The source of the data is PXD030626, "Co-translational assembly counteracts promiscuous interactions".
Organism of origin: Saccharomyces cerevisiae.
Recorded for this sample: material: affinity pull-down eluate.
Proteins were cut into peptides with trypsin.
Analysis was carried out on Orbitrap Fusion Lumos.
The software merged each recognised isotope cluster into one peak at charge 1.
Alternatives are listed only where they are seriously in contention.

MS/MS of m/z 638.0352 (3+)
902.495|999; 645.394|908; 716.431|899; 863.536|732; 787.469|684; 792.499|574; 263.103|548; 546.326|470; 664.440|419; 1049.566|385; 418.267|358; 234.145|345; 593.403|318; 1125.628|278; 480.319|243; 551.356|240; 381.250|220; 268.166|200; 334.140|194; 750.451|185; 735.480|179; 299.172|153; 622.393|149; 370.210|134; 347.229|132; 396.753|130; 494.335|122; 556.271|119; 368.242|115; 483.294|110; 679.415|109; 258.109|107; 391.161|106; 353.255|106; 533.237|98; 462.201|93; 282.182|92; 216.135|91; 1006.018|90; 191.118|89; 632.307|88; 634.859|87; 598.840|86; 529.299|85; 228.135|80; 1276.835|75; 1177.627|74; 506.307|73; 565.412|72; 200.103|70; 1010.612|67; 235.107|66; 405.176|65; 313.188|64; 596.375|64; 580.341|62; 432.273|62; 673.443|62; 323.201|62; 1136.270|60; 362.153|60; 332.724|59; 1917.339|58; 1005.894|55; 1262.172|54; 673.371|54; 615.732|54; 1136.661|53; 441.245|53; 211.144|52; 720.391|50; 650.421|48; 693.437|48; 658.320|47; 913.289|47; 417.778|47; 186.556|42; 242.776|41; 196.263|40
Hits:
1) LPAVLVAAGAFDAAVQALSK	very high
Calculated mass: 1911.0829 Da
Error: +0.4 ppm
Intensity explained: 79%
Bond coverage: 17 of 19
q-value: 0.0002
Protein match: Coatomer subunit alpha (COP1, P53622)
Position in protein: 910-929
Taxon: Saccharomyces cerevisiae
Neutral mass: 1911.084 Da
Peak identities: int QA (200.10); b2 (211.14); y2-H2O (216.14); int VQ (228.14); y2 (234.15); int FD-CO (235.11); int DAA (258.11); int FD (263.10); int PAV (268.17); b3 (282.18); int AVQ (299.17); int QAL (313.19); y6++ (323.20); int AFD (334.14); y3 (347.23); a4 (353.26); int AAVQ (370.21); b4 (381.25); int GAFD (391.16); int AFDA (405.18); y4 (418.27); int PAVLV (480.32); b5 (494.34); y5-NH3 (529.30); y5 (546.33); int PAVLVA (551.36); a6 (565.41); b6 (593.40); y6 (645.39); b7 (664.44); y7 (716.43); b8 (735.48); y8 (787.47); b9 (792.50); b10 (863.54); y9 (902.50); b11 (1010.61); y10 (1049.57); b12 (1125.63); y12 (1177.63)